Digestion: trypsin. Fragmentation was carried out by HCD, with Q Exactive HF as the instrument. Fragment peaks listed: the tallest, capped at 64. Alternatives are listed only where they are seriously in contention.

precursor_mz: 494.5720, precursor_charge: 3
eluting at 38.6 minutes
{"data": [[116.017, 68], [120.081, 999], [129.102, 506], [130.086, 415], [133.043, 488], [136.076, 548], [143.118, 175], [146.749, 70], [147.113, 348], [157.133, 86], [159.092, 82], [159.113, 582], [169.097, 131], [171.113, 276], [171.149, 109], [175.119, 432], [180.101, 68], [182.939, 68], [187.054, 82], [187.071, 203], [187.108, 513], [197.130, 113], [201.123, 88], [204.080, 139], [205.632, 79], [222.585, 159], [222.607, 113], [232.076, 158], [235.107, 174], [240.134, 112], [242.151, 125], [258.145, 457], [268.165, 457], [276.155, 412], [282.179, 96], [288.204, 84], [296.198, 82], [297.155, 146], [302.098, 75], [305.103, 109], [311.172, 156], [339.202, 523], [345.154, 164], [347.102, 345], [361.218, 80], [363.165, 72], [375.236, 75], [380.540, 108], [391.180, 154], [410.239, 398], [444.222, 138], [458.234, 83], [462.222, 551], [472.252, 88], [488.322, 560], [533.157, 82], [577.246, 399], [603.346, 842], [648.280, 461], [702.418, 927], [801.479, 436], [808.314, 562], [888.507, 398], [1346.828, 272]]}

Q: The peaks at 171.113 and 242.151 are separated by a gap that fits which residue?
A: gap=71.038; residue=alanine (A); residue mass=71.037

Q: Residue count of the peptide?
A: 14 residues long.

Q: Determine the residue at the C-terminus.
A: Residue: lysine (K).

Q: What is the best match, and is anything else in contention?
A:
#1 IGAFSVVC(+57.02)ADADEK	very high

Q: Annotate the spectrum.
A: 120.081 = imm F, 808.314 = y7, 462.222 = y4, 129.102 = y1-H2O, 133.043 = imm C(cam), 648.280 = y6, 258.145 = y2-H2O, 130.086 = y1-NH3, 276.155 = y2, 577.246 = y5, 147.113 = y1, 347.102 = internal-C(+57.02)AD, 171.113 = b2, 143.118 = a2, 391.180 = y3, 242.151 = b3, 222.607 = y4-H2O 2+, 458.234 = b5-H2O, 302.098 = internal-DAD, 363.165 = internal-GAFS